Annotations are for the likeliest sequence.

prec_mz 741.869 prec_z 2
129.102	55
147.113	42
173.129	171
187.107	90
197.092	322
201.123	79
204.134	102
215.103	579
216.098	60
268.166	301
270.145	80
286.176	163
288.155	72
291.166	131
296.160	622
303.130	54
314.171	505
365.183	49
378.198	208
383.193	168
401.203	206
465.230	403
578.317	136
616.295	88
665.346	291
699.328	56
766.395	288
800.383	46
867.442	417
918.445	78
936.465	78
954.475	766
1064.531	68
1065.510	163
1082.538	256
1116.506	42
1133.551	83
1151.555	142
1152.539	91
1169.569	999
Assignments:
129.102	y_1-H2O
147.113	y_1
173.129	internal-TV-CO
187.107	a_2
197.092	b_2-H2O
201.123	internal-TV
204.134	y_2
215.103	b_2
216.098	internal-SQ
270.145	internal-TVS-H2O
286.176	a_3
288.155	internal-TVS
291.166	y_3
296.160	b_3-H2O
303.130	internal-SQS
314.171	b_3
378.198	y_4
383.193	b_4-H2O
401.203	b_4
465.230	y_5
578.317	y_6
616.295	b_6
665.346	y_7
699.328	b_7-H2O
766.395	y_8
800.383	b_8-H2O
867.442	y_9
936.465	y_10-H2O
954.475	y_10
1064.531	y_11-H2O
1065.510	y_11-NH3
1082.538	y_11
1151.555	y_12-H2O
1152.539	y_12-NH3
1169.569	y_12
Possible sequences:
1) [Acetyl]-ATVSQSTTSLSSSGK, high
Mods: acetylation on the N-terminus | Molecular formula: C59H103N17O27 | Calculated mass: 1481.7209 Da | Matched intensity: 94% | Protein match: Major facilitator superfamily (MFS) profile domain-containing protein (SMACR_01753, A0A8S8ZYG9) | Position in protein: 2-16 | Protein's organism: Sordaria macrospora | Order not fixed by the main ion series: A1-T2

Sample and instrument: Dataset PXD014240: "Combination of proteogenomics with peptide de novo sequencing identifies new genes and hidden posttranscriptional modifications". organism=Sordaria macrospora. Sample details: strain: R19027 (wild type); genotype: wild type; genome: PRJNA391581; material: mycelium; time: 7 days; medium: BMM liquid medium; method: trypsin digestion, pH 8. Enzymatic digestion was performed using trypsin.